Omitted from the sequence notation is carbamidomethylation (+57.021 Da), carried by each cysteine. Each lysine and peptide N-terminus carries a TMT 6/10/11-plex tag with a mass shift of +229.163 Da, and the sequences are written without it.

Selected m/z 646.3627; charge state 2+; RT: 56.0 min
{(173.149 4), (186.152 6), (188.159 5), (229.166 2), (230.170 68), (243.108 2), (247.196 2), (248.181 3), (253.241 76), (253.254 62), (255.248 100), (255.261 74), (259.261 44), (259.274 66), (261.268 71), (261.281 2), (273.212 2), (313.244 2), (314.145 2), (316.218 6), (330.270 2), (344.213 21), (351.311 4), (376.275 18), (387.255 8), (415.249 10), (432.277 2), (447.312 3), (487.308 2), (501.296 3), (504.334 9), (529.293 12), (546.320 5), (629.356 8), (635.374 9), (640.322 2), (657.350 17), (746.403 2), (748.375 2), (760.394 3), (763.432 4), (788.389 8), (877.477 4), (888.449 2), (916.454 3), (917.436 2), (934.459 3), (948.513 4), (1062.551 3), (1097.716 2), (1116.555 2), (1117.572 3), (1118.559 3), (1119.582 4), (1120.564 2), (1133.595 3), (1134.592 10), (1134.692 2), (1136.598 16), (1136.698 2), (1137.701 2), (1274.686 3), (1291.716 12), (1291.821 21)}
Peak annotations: 376.275 y1 | 504.334 y2 | 635.374 y3 | 763.432 y4 | 877.477 y5 | 948.513 y6 | 344.213 b1 | 415.249 b2 | 529.293 b3 | 657.350 b4 | 788.389 b5 | 916.454 b6 | 487.308 y2-NH3 | 746.403 y4-NH3 | 640.322 b4-NH3 | 316.218 a1 | 387.255 a2 | 501.296 a3 | 629.356 a4 | 760.394 a5 | 888.449 a6 | 1291.716 prec | 230.170 intact tag
Potential peptides:
* NANQMQK [very high]
Mods: only the fixed ones
Elemental formula: C48[13C]8H96N14[15N]2O16S
Precursor mass error: -0.9 ppm
Cleavages seen: 6 of 6
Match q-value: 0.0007
Neutral mass: 1290.711 Da
Order taken from the database: none

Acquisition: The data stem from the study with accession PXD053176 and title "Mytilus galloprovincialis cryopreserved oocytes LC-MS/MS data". Taxon: Mytilus galloprovincialis. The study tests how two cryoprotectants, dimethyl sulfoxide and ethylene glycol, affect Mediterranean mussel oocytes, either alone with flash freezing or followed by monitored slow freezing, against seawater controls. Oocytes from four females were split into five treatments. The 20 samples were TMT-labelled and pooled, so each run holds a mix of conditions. The sample: material: oocytes; multiplexed conditions: seawater control, DMSO 1.5 M, ethylene glycol 1.5 M, each cryoprotectant with flash freezing or monitored slow freezing; fraction: 5. The peptides come from proteins digested with trypsin. The data come from LTQ Orbitrap Elite.